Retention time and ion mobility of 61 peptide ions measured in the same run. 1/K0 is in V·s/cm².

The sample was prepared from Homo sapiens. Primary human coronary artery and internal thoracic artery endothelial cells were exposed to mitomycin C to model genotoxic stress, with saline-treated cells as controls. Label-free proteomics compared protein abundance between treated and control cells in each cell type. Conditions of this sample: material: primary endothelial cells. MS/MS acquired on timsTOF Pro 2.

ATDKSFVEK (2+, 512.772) RT 7.5 min; 1/K0 = 0.849
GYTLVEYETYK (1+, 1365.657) RT 28.8 min; 1/K0 = 1.547
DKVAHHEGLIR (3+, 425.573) RT 7.3 min; 1/K0 = 0.776
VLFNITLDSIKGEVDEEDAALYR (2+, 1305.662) RT 57.8 min; 1/K0 = 1.370
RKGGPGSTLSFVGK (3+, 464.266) RT 14.5 min; 1/K0 = 0.760
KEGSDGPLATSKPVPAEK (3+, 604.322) RT 10.7 min; 1/K0 = 0.889
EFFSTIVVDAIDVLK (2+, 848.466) RT 64.0 min; 1/K0 = 1.101
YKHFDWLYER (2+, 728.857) RT 26.6 min; 1/K0 = 1.017
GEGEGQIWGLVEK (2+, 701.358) RT 38.5 min; 1/K0 = 0.982
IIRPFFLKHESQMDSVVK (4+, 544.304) RT 31.7 min; 1/K0 = 0.837
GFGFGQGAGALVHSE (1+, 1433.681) RT 36.5 min; 1/K0 = 1.551
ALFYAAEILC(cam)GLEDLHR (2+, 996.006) RT 61.5 min; 1/K0 = 1.247
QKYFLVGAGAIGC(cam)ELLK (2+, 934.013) RT 50.5 min; 1/K0 = 1.133
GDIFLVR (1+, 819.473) RT 22.9 min; 1/K0 = 1.036
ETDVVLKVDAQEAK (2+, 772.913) RT 19.6 min; 1/K0 = 1.075
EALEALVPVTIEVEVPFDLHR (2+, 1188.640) RT 61.3 min; 1/K0 = 1.286
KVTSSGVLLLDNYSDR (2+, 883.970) RT 31.6 min; 1/K0 = 1.110
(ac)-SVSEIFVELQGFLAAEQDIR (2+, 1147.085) RT 64.4 min; 1/K0 = 1.287
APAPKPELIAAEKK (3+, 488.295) RT 12.9 min; 1/K0 = 0.800
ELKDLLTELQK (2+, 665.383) RT 42.6 min; 1/K0 = 0.967
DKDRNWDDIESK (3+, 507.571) RT 11.8 min; 1/K0 = 0.742
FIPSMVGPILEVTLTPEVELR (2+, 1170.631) RT 63.2 min; 1/K0 = 1.276
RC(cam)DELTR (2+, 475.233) RT 6.2 min; 1/K0 = 0.812
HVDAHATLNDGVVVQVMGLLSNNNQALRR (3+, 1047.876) RT 56.2 min; 1/K0 = 1.223
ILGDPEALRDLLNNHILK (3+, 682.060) RT 55.4 min; 1/K0 = 0.937
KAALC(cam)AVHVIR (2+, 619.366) RT 14.7 min; 1/K0 = 0.939
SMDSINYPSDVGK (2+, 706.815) RT 21.5 min; 1/K0 = 0.987
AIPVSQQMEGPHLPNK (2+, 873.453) RT 23.6 min; 1/K0 = 1.122
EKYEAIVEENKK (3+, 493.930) RT 10.0 min; 1/K0 = 0.805
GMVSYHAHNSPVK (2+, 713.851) RT 8.8 min; 1/K0 = 1.001
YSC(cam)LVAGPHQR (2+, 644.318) RT 11.4 min; 1/K0 = 0.990
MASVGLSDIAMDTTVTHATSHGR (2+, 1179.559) RT 33.8 min; 1/K0 = 1.430
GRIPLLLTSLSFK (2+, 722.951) RT 54.4 min; 1/K0 = 1.008
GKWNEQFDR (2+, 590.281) RT 12.2 min; 1/K0 = 0.894
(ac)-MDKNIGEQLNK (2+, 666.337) RT 20.4 min; 1/K0 = 0.963
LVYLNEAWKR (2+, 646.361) RT 27.6 min; 1/K0 = 0.962
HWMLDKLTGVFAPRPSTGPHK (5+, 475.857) RT 43.0 min; 1/K0 = 0.798
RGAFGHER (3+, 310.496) RT 4.1 min; 1/K0 = 0.669
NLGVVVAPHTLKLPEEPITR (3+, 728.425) RT 40.8 min; 1/K0 = 1.000
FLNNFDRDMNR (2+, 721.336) RT 22.0 min; 1/K0 = 0.985
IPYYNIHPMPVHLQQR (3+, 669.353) RT 32.0 min; 1/K0 = 0.932
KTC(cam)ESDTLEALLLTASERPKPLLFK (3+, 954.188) RT 55.9 min; 1/K0 = 1.182
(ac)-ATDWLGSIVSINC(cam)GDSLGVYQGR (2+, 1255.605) RT 62.2 min; 1/K0 = 1.376
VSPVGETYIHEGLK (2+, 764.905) RT 23.3 min; 1/K0 = 1.060
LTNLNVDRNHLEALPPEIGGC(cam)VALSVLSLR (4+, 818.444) RT 59.5 min; 1/K0 = 1.049
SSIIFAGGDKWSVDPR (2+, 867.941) RT 37.8 min; 1/K0 = 1.163
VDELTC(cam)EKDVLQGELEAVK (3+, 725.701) RT 44.1 min; 1/K0 = 0.955
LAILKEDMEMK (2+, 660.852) RT 28.5 min; 1/K0 = 1.001
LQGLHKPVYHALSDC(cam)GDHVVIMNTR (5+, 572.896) RT 24.7 min; 1/K0 = 0.904
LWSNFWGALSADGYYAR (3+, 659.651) RT 59.5 min; 1/K0 = 0.947
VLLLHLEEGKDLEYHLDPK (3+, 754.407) RT 40.3 min; 1/K0 = 1.004
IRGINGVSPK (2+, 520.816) RT 11.3 min; 1/K0 = 0.865
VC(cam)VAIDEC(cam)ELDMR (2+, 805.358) RT 34.8 min; 1/K0 = 1.038
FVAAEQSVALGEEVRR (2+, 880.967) RT 25.4 min; 1/K0 = 1.115
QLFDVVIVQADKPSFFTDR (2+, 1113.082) RT 55.9 min; 1/K0 = 1.327
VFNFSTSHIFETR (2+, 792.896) RT 40.2 min; 1/K0 = 1.071
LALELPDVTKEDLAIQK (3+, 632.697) RT 49.6 min; 1/K0 = 0.896
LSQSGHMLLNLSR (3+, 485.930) RT 26.7 min; 1/K0 = 0.767
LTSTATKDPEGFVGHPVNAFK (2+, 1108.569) RT 26.2 min; 1/K0 = 1.207
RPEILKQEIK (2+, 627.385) RT 11.9 min; 1/K0 = 0.952
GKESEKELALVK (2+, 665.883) RT 11.8 min; 1/K0 = 0.974